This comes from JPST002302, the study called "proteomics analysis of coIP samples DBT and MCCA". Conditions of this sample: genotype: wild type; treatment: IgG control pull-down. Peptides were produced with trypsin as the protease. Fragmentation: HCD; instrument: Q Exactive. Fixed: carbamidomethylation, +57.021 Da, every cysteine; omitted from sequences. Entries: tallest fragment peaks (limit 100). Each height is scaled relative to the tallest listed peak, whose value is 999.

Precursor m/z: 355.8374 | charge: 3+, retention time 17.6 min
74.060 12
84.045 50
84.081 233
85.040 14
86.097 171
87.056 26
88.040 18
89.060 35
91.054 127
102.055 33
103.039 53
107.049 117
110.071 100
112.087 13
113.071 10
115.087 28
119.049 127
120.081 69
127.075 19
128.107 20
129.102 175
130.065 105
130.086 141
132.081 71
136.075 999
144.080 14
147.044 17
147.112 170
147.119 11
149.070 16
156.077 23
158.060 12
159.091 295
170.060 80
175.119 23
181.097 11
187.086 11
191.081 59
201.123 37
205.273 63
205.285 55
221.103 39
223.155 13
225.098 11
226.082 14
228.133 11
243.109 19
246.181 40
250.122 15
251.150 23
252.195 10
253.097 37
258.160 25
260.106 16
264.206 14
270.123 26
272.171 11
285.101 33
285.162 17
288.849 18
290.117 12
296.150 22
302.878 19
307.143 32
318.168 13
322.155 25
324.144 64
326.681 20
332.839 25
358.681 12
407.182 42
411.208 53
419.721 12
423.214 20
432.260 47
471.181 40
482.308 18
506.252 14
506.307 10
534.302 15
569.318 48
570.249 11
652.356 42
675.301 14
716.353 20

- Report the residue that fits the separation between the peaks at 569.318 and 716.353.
  Gap 147.035: methionine (M) with oxidation, residue mass 147.035.

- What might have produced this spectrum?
  YWM(ox)HWVK, probability 99%

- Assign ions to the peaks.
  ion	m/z
y1	147.112
y1^2	74.060
y2	246.181
y3	432.260
y4	569.318
y4^2	285.162
y5	716.353
y5^2	358.681
y1-18	129.102
y1-17	130.086
y5-64	652.356
y5-64^2	326.681
b4-64	570.249
a2	322.155
int. M(ox)H	285.101
int. HW-28	296.150
int. HW	324.144
int. HWV	423.214
int. WM(ox)H	471.181
imm. K-17	84.081
imm. H	110.071
imm. Y	136.075
imm. W	159.091

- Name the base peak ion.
  What appears at m/z 136.075 is imm. Y, namely the immonium ion of tyrosine.

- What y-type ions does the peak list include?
  y1, y2, y3, y4 and y5.

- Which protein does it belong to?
  Ig heavy chain V region 1-72 (Ighv1-72, P06328), residues 51 to 57; it is shared, with other genes numbering 96.